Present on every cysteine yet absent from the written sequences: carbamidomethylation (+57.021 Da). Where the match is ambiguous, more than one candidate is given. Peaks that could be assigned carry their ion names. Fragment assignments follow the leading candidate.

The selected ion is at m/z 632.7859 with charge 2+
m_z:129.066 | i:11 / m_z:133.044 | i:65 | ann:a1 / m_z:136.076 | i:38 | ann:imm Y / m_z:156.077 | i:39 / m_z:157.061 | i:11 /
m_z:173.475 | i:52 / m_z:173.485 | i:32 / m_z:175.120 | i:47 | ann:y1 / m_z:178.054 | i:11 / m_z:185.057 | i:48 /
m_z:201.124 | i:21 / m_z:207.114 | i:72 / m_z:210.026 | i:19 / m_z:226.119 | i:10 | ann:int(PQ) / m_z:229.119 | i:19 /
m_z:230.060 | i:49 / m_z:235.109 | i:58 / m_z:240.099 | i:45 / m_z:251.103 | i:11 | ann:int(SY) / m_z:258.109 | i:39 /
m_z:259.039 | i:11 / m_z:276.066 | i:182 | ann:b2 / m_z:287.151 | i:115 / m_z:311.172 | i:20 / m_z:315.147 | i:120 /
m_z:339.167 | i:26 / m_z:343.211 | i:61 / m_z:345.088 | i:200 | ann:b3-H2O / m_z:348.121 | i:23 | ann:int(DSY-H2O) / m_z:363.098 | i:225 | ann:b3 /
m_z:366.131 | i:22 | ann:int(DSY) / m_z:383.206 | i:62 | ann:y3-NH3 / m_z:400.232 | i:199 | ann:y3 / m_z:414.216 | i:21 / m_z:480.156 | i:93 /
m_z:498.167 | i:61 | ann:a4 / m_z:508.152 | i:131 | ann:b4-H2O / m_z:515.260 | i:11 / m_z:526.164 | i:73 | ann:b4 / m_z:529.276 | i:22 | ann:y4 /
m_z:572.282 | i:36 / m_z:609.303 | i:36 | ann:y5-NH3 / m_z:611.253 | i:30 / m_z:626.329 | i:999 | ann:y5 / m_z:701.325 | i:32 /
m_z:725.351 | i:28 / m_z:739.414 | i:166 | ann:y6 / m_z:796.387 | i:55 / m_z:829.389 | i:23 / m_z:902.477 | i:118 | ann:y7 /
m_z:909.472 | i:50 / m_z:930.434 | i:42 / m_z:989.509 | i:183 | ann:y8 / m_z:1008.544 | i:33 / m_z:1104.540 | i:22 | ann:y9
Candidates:
1. CDSYIPEPQR | 0.99
Modified residues: only the fixed ones
Formula: C53H81N15O19S
Mass error: +1.5 ppm
Backbone bonds with an ion: 8 of 9
Protein match: Elongation factor Tu (tuf, Q727D5)
Protein positions: 199-208
Organism: Nitratidesulfovibrio vulgaris
Neutral mass: 1263.557 Da
Peptide ends: one end was not made by the enzyme

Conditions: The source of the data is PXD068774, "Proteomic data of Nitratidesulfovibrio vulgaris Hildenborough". The sample analysed here came from Nitratidesulfovibrio vulgaris str. Hildenborough. The study examines how the sulfonamide antibiotic sulfamethoxazole (SMX) affects the physiology and proteome of the sulfate-reducing bacterium Nitratidesulfovibrio vulgaris Hildenborough, which transforms SMX anaerobically. Triplicate cultures grown on hydrogen plus acetate with sulfate, with or without 100 µM SMX, and SMX cultures grown with lactate and sulfate were harvested in stationary phase for label-free shotgun proteomics. Sample details: strain: Hildenborough DSM 644; material: whole cell pellet; treatment: no sulfamethoxazole; dose: 0 µM; medium: hydrogen, acetate, sulfate; time: day 31, late stationary phase; extract: tryptic digest of crude extract. Cleaved with trypsin. Mass spectrometer Orbitrap Fusion, fragmentation HCD.